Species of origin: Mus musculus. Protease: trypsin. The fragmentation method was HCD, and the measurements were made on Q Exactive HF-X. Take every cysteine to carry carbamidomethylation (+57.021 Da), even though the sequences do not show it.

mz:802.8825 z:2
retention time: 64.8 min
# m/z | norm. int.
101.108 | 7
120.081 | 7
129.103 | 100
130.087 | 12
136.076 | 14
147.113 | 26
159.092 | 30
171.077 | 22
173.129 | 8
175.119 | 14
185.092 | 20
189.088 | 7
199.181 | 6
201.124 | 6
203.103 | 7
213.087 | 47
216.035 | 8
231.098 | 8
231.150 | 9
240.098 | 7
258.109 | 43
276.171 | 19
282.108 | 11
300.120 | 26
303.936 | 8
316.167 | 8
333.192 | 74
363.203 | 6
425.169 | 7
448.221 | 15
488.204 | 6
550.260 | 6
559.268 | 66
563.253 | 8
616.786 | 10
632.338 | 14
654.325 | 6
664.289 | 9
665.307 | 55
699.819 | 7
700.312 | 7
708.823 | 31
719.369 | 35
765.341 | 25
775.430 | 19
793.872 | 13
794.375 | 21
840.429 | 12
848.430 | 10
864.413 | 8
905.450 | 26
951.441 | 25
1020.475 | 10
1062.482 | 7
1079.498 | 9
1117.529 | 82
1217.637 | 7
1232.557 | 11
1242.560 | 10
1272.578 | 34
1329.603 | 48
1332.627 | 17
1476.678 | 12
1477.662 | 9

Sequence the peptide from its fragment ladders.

The precursor ion at m/z 802.8825 carries charge 2+, so its neutral mass is 1603.750 Da.

Beginning at water plus a proton (19.018), read the y ions from the C-terminus:
y1 147.113: +128.095 = K
y2 333.192: +186.079 = W
y3 448.221: +115.029 = D
y4 563.253: +115.032 = D
y5 664.289: +101.036 = T
y6 765.341: +101.052 = T
y7 864.413: +99.072 = V
y8 951.441: +87.028 = S
y9 1079.498: +128.057 = Q
y10 1242.560: +163.062 = Y
y11 1329.603: +87.043 = S
y12 1476.678: +147.075 = F
The last y ion falls 128.08 short of MH+, which corresponds to K

We read the b series from the N-terminus, starting from a proton (1.007):
b2 276.171: +275.164 = a gap consistent with F + K
b3 363.203: +87.032 = S
b5 654.325: +291.122 = a gap consistent with Q + Y
b7 840.429: +186.104 = a gap consistent with S + V
b? 1272.578: +432.149 = an unread stretch
From the final b ion to the full peptide (MH+, water subtracted): 314.17 = a gap consistent with K + W

Match = KFSYQSVTTDDWK, mass (calc.) = 1603.752 Da.

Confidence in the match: high
Ions assigned: 147.113 y1, 333.192 y2, 448.221 y3, 563.253 y4, 664.289 y5, 765.341 y6, 864.413 y7, 951.441 y8, 1079.498 y9, 1242.560 y10, 1329.603 y11, 665.307 y11++, 1476.678 y12, 276.171 b2, 363.203 b3, 654.325 b5, 840.429 b7, 1272.578 b11, 129.103 y1-H2O, 130.087 y1-NH3, 316.167 y2-NH3, 1062.482 y9-NH3, 101.108 a1, 793.872 p-H2O++, 794.375 p-NH3++, 173.129 internal VT-CO, 185.092 internal TT-H2O, 201.124 internal VT, 203.103 internal TT, 120.081 Imm-F, 136.076 Imm-Y, 159.092 Imm-W
Probable co-eluting peptide: STSPDPDWSSQLER/2 at m/z 802.86, with 175.119 y1, 189.088 b2, 632.338 y5, 719.369 y6, 905.450 y7, 1020.475 y8, 1117.529 y9, 1232.557 y10